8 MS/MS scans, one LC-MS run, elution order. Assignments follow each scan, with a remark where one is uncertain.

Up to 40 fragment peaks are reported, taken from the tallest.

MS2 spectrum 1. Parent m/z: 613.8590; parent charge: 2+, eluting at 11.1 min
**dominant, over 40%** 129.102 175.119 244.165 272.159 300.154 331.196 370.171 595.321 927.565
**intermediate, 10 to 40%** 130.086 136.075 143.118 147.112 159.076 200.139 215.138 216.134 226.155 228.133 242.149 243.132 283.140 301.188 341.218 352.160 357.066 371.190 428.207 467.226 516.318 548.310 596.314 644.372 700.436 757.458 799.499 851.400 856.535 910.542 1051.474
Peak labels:
147.11  y1
244.17  y2
700.44  y6
799.50  y7
927.57  y8
300.15  b2
428.21  b3
129.10  y1-H2O
130.09  y1-NH3
226.16  y2-H2O
910.54  y8-NH3
548.31  y9-H2O^2
272.16  a2
341.22  QVI internal
Potential peptides: {"IE[Carbamidomethyl]QVIQSKPK": "50%", "[Carbamidomethyl]-IEQVIQSKPK": "20%"}

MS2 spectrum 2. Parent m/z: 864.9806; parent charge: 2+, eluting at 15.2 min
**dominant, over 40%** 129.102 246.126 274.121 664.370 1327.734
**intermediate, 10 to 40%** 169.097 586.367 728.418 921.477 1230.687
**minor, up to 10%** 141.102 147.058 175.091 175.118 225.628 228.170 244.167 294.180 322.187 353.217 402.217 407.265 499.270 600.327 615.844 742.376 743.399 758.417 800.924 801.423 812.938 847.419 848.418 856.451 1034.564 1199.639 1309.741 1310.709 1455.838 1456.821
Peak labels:
244.17  y2
586.37  y5
758.42  y7
921.48  y8
1034.56  y9
1230.69  y11
615.84  y11^2
1327.73  y12
664.37  y12^2
1455.84  y13
728.42  y13^2
274.12  b2
402.22  b3
499.27  b4
743.40  b13^2
129.10  y1-H2O
1309.74  y12-H2O
1310.71  y12-NH3
147.06  a1
246.13  a2
856.45  precursor-NH3^2
228.17  VK internal
294.18  PPV internal
407.27  PPVI internal
Potential peptides: {"C[Propionamide]VKPPVIYGDVSRPK": "75%"}

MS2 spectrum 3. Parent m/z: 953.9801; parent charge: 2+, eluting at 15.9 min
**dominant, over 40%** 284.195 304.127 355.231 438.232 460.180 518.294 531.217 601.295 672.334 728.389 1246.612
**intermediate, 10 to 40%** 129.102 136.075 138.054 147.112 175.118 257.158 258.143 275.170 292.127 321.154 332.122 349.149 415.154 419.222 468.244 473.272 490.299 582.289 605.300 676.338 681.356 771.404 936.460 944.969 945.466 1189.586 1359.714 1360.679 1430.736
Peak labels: nothing assigned
Potential peptides: no peptide assigned

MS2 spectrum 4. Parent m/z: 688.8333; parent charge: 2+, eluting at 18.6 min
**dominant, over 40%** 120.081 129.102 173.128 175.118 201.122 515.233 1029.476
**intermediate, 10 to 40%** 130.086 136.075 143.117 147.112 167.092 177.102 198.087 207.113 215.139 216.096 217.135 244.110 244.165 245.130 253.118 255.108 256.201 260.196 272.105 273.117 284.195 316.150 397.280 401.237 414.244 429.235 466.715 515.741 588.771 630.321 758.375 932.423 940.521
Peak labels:
175.12  y1
414.24  y4
630.32  y6
758.38  y7
932.42  y8
466.72  y8^2
1029.48  y9
588.77  y10^2
201.12  b2
173.13  a2
244.11  PC[Propionamide]-CO internal
272.11  PC[Propionamide] internal
120.08  immonium F
Potential peptides: {"SIFPC[Propionamide]QDTPAAR": "90%"}
Precursor error: -2.5 ppm; Order not shown by the fragments: S1-I2, D7-T8, P9-A11

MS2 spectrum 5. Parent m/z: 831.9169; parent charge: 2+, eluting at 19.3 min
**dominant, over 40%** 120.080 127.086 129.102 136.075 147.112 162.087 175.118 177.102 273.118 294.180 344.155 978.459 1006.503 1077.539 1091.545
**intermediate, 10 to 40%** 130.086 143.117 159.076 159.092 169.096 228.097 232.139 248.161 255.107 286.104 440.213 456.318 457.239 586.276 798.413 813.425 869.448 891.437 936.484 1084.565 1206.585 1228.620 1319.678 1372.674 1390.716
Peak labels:
147.11  y1
294.18  y2
798.41  y7
869.45  y8
1006.50  y9
1077.54  y10
1206.59  y11
1319.68  y12
1390.72  y13
273.12  b2
344.16  b3
457.24  b4
586.28  b5
129.10  y1-H2O
130.09  y1-NH3
255.11  b2-H2O
440.21  b4-NH3
159.08  AS internal
120.08  immonium F
Potential peptides: {"[Carbamidomethyl]-SQALEAHAASFAQFK": "75%"}

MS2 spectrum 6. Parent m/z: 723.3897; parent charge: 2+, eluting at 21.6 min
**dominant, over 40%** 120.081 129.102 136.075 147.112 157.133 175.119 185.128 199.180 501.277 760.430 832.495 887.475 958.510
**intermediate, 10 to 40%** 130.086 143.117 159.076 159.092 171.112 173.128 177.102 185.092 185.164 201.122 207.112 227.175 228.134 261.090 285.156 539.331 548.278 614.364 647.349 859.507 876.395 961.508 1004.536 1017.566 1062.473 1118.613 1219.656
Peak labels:
147.11  y1
832.50  y8
1004.54  y9
185.13  b2
129.10  y1-H2O
130.09  y1-NH3
201.12  y2-NH3
157.13  a2
120.08  immonium F
Potential peptides: {"AIAGED[Carbamidomethyl]PFVTGIAK": "40%"}

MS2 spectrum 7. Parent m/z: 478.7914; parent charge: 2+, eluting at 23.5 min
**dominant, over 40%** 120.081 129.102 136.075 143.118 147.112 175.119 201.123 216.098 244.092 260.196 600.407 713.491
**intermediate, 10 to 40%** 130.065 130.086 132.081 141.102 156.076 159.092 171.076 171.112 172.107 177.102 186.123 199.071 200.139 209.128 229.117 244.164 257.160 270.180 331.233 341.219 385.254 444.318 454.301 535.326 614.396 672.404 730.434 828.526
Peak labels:
147.11  y1
260.20  y2
331.23  y3
444.32  y4
600.41  y6
713.49  y7
244.09  b2
129.10  y1-H2O
130.09  y1-NH3
216.10  a2
270.18  LGV internal
341.22  GVLA internal
Potential peptides: {"[Carbamidomethyl]-ADLGVLALK": "65%", "AD[Carbamidomethyl]LGVLALK": "10%"}

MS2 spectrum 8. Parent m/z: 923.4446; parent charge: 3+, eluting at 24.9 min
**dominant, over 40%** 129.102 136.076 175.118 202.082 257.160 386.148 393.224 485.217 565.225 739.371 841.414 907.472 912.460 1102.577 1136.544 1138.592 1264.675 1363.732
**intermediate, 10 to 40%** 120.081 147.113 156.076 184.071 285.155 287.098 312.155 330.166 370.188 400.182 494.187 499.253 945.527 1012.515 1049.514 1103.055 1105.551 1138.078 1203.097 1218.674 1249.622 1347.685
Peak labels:
175.12  y1
393.22  y3
841.41  y7
912.46  y8
1049.51  y9
1136.54  y10
1249.62  y11
907.47  y16^2
1102.58  y19^2
1138.08  y20^2
202.08  b2
494.19  b4
565.23  b5
1012.52  y18-NH3^2
184.07  b2-H2O
120.08  immonium F
136.08  immonium Y
Potential peptides: {"[Carbamidomethyl]-SGYEAYQVSHNLLLSHAYAVDAFR": "40%"}

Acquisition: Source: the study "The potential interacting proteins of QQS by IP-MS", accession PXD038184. Source species: Arabidopsis thaliana. Conditions of this sample: material: anthers; time: flower stage 12-15; extract: immunoprecipitate. The proteins were cleaved with trypsin. Recorded with HCD fragmentation (instrument: LTQ).